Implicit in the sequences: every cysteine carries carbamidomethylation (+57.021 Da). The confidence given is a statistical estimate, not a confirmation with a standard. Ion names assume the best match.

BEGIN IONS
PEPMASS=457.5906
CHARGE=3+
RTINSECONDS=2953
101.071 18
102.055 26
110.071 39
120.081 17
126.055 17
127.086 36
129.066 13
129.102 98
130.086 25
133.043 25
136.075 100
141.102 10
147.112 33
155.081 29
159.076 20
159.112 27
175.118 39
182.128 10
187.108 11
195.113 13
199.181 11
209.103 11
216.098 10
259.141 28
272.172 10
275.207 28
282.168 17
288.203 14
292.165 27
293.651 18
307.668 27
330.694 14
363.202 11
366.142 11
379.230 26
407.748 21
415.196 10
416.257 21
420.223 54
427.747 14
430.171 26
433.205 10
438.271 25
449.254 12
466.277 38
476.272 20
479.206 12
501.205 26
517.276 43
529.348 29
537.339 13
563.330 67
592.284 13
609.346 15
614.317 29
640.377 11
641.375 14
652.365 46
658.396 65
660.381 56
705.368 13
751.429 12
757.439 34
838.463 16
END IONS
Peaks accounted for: a2 at 127.09, b2 at 155.08, y1 at 175.12, y2 at 272.17, y5 2+ at 282.17, internal PPP at 292.17, y6 2+ at 330.69, internal PPPA at 363.20, b5 at 420.22, y8 2+ at 427.75, y4-NH3 at 449.25, y4 at 466.28, y9 2+ at 476.27, b6 at 517.28, y5 at 563.33, y6 at 660.38, y7 at 757.44
Assignment: GPPPAPPPPPPPPR
Match confidence: 0.99
Modifications: none
Formula: C66H99N17O15
Monoisotopic mass: 1369.7507 Da
Precursor error: -0.5 ppm
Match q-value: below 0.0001
Neutral mass: 1369.750 Da
Order not fixed by the main ion series: G1-P2, P3-A5

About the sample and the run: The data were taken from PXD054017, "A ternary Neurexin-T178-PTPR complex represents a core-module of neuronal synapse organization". Species listed for the study: Mus musculus and Rattus norvegicus. Proteins were proteolysed with trypsin. Acquired with HCD fragmentation.